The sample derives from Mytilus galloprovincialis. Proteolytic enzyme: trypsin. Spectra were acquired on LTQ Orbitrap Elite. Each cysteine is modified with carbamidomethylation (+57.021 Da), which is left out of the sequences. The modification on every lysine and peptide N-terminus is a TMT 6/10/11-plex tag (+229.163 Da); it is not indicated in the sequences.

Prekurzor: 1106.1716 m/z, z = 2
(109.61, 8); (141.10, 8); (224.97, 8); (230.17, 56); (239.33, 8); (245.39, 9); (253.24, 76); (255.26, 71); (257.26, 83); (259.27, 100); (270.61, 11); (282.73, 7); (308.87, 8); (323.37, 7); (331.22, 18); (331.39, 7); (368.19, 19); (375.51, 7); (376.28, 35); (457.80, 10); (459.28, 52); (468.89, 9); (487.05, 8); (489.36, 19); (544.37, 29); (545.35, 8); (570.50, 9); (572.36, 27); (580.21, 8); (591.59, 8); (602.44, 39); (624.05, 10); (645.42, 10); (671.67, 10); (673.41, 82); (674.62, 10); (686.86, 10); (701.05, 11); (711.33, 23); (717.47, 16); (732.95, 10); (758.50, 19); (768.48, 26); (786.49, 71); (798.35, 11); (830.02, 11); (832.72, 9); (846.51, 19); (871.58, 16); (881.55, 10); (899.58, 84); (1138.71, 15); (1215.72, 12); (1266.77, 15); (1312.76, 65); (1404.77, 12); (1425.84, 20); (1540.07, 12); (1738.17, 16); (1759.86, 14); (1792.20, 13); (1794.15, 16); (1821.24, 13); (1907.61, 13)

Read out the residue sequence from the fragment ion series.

In neutral form, the 2+ precursor at m/z 1106.1716 has a mass of 2210.329 Da.

With water plus a proton (19.018) as the starting point, the y ladder from the C-terminus reads:
y1 376.28: +357.26 = K(+229.16)
y2 489.36: +113.08 = L/I
y3 602.44: +113.08 = L/I
y4 717.47: +115.03 = D
y5 846.51: +129.04 = E
y ion 1215.72: +369.21 = a gap of unknown composition
y ion 1312.76: +97.04 = P
y ion 1425.84: +113.08 = L/I
Gap from the last y ion to MH+: 785.50 = a gap of unknown composition

b-ion ladder, read starting at the N-terminus, from a single proton (1.007):
b1 331.22: +330.21 = T with the terminal +229.16
b2 459.28: +128.06 = Q
b3 572.36: +113.08 = L/I
b4 673.41: +101.05 = T
b5 786.49: +113.08 = L/I
b6 899.58: +113.09 = L/I
b ion 1138.71: +239.13 = a gap of unknown composition
b ion 1266.77: +128.06 = Q

Joining the ladders at b 1138.71 and y 1215.72: 142.09 = maybe A + A
Joining the ladders at b 1266.77 and y 846.51: 99.06 = V

Together the steps give TQLTLLP<gap 142.09>QVEDLLK, with each open stretch written as its mass. L stands for leucine or isoleucine, which have the same mass.

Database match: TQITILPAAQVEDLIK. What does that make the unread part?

142.09 = AA (calculated 142.074)
The whole peptide comes to 2210.329 Da, against 2210.329 measured.

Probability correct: 0.99
Peaks accounted for:
376.28 → y1
489.36 → y2
602.44 → y3
717.47 → y4
846.51 → y5
1215.72 → y9
1312.76 → y10
1425.84 → y11
331.22 → b1
459.28 → b2
572.36 → b3
673.41 → b4
786.49 → b5
899.58 → b6
1138.71 → b9
1266.77 → b10
768.48 → b5-H2O
544.37 → a3
645.42 → a4
758.50 → a5
871.58 → a6
368.19 → internal PAAQ
230.17 → whole tag